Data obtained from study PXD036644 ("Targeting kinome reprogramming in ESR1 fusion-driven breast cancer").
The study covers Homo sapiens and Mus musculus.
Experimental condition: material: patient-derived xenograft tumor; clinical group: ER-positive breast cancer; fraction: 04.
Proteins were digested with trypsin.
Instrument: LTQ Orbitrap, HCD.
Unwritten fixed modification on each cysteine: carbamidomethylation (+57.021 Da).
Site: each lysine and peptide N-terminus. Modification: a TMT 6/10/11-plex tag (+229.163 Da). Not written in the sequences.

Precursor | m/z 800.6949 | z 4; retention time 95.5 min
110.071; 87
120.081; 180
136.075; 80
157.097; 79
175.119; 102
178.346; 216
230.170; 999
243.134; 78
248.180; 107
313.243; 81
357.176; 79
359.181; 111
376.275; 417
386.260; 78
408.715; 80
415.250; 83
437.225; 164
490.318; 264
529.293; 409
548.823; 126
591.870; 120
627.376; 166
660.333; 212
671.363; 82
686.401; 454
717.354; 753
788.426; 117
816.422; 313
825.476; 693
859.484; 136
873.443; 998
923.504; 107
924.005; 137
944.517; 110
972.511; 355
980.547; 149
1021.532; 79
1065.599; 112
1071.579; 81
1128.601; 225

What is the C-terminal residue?
It is lysine (K).

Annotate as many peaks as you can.
ion	m/z
immonium H	110.071
immonium F	120.081
int GV	157.097
whole tag	230.170
int IE	243.134
y1	376.275
b2	415.250
y2	490.318
b3	529.293
y6^2+	591.870
y3	627.376
b4	660.333
b5	717.354
a6	788.426
b6	816.422
y5	825.476
b7	873.443
y11^2+	923.504
y11^2+ isotope	924.005
a8	944.517
b8	972.511
b9	1071.579
b10	1128.601

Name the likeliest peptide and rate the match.
ANNMGVGVVGIIECNFLKPTHNK
P(correct): 99%

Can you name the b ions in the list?
b2, b3, b4, b5, b6, b7, b8, b9 and b10.

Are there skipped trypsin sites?
Zero.

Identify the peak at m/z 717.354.
Peak m/z 717.354 -> b5: the first 5 residues (ANNMG), charge 1+.

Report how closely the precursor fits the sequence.
Calc. m/z 800.6976, error -3.4 ppm.